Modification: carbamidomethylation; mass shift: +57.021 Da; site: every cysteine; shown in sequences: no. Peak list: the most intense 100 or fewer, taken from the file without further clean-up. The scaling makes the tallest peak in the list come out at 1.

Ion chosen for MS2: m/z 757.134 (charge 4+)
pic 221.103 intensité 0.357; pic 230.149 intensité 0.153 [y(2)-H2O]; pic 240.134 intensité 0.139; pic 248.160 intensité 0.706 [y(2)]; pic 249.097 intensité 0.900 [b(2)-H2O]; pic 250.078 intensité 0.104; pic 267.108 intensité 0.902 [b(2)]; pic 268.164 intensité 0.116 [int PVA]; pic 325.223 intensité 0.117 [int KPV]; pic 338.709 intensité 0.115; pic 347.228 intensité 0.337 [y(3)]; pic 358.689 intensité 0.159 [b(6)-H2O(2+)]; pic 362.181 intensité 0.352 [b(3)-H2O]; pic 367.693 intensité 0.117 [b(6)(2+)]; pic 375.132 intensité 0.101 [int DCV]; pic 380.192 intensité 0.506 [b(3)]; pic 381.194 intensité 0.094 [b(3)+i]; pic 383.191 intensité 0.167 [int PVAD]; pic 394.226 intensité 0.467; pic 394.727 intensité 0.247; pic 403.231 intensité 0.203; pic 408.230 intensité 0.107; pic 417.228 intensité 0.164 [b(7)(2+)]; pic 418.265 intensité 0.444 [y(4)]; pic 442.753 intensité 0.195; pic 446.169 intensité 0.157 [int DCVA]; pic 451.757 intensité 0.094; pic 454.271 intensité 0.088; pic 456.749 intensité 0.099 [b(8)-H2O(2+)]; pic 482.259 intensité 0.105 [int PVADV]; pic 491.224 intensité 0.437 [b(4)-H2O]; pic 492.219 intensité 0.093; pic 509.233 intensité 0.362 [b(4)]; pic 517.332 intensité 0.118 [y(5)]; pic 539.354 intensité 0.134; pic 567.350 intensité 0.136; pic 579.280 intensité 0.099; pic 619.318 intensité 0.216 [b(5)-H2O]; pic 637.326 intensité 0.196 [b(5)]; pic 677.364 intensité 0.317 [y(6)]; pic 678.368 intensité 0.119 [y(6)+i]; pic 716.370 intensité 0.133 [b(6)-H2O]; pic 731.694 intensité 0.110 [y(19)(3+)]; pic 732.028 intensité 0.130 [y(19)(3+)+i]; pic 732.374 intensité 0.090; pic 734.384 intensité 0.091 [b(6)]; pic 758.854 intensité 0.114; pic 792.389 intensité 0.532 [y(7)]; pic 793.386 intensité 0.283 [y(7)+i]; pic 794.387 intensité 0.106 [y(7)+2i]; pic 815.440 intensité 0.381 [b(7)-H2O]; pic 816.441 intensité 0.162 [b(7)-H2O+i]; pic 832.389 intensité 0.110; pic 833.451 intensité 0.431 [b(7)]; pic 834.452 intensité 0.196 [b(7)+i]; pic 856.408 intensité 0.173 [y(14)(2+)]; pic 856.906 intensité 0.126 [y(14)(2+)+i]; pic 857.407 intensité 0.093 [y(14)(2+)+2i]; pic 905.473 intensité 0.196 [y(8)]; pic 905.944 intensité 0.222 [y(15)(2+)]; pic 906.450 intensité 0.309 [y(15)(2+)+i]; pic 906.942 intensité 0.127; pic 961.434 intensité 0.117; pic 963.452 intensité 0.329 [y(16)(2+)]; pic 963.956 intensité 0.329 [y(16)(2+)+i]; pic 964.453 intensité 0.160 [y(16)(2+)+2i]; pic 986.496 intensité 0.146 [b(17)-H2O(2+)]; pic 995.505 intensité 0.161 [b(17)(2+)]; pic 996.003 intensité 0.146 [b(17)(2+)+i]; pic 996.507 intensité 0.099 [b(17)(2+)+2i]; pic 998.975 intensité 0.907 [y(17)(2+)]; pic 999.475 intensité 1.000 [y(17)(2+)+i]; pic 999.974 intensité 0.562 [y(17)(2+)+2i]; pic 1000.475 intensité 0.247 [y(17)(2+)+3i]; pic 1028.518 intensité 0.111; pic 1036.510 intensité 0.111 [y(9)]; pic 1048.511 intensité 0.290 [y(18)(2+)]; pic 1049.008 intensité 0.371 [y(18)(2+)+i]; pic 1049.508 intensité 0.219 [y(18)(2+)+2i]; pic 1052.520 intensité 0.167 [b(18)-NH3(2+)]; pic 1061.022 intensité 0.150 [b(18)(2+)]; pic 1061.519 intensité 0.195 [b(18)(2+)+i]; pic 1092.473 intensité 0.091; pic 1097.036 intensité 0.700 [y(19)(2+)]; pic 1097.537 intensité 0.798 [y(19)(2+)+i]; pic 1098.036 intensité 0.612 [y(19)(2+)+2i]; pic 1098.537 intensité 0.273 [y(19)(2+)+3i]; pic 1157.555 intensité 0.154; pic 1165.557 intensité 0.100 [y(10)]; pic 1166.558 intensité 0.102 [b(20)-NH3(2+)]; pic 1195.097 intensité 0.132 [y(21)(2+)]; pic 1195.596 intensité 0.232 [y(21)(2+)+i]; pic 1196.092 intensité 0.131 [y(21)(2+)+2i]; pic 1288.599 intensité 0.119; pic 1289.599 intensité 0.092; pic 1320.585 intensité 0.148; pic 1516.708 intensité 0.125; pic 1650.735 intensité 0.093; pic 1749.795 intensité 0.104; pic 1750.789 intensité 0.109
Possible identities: {"EHLEKPVPVADVFRQDEMIDCVAVTK": 0.99}
Calculated mass: 3024.5049 Da
Share of listed intensity explained: 82%
Bonds covered: 20 of 25
Protein's organism: Aedes aegypti
Measured neutral mass: 3024.507 Da
Order not fixed by the main ion series: E1-H2, F13-D16, T25-K26

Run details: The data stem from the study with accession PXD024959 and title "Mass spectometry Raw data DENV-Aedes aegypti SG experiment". The study covers Aedes aegypti and Dengue virus. Digested with trypsin.